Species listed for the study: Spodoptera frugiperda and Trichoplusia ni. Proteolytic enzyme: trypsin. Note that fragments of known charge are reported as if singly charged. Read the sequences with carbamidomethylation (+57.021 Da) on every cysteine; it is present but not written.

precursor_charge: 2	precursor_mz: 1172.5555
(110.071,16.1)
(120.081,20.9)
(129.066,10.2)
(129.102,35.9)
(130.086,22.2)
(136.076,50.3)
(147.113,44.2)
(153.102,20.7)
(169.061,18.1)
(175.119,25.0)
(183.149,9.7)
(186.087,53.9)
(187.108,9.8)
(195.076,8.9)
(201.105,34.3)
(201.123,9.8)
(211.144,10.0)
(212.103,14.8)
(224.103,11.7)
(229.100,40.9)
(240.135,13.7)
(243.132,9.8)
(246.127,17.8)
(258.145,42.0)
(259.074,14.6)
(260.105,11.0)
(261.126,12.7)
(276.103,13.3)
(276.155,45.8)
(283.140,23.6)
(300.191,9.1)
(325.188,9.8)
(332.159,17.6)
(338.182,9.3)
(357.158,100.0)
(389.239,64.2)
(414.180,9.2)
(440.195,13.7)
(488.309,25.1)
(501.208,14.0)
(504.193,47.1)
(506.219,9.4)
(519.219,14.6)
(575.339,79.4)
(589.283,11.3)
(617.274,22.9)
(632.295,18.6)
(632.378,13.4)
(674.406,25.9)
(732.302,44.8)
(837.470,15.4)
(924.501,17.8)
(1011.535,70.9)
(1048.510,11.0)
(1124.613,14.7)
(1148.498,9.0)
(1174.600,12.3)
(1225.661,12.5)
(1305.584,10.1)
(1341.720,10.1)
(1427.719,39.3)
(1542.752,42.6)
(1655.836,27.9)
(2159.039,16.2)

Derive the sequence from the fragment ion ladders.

Taking the precursor at m/z 1172.5555 with its charge of 2+, we get a neutral mass of 2343.096 Da.

Reading the y ions from the C-terminus, with water plus a proton (19.018) as the start:
y1 147.113: +128.095 = K
y2 276.155: +129.042 = E
y3 389.239: +113.084 = L/I
y4 488.309: +99.070 = V
y5 575.339: +87.030 = S
y6 674.406: +99.067 = V
y7 837.470: +163.064 = Y
y8 924.501: +87.031 = S
y9 1011.535: +87.034 = S
y10 1124.613: +113.078 = L/I
y11 1225.661: +101.048 = T
y13 1427.719: +202.058 = a gap that may be A + M, or D + S (this step gives no order)
y14 1542.752: +115.033 = D
y15 1655.836: +113.084 = L/I
y? 2159.039: +503.203 = an unassigned stretch
The whole peptide (MH+) lies 185.06 above the last y ion, matching a gap that may be A + N, or G + Q (this step gives no order)

Starting from a proton (1.007), the b series reads from the N-terminus:
b2 186.087: +185.080 = a gap that may be A + N, or G + Q (this step gives no order)
b3 283.140: +97.053 = P
b4 414.180: +131.040 = M

Across the two ladders, b 414.180 to the complement of y 1655.836: 275.09 = a gap that may be M(+15.99) + Q (this step gives no order)

That gives [185.080 Da]PM[275.09 Da]LD[202.058 Da]TLSSYVSVLEK; these steps do not settle the rest. Any L could be I.

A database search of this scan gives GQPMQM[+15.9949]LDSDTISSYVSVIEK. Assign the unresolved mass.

185.080 Da is GQ, whose residues add up to 185.080.
275.09 Da is QM[+15.9949], whose residues add up to 275.094.
202.058 Da is SD, whose residues add up to 202.059.
Whole peptide: calculated 2343.097 Da, measured 2343.096.

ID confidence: good
Marked peaks: y1 147.113, y2 276.155, y3 389.239, y4 488.309, y5 575.339, y6 674.406, y7 837.470, y8 924.501, y9 1011.535, y10 1124.613, y11 1225.661, y13 1427.719, y14 1542.752, y15 1655.836, y19 2159.039, b2 186.087, b3 283.140, b4 414.180, y1-18 129.102, y1-17 130.086, y2-18 258.145, b2-17 169.061, int VS 187.108, int PM-28 201.105, int IS 201.123, int PM 229.100, int IE 243.132, int MQ 260.105, int M[+15.9949]L 261.126, int QM[+15.9949] 276.103, int SVI 300.191, int QPM 357.158, int PMQM[+15.9949] 504.193, int PMQM[+15.9949]L 617.274, int PMQM[+15.9949]LD 732.302, Y immonium 136.076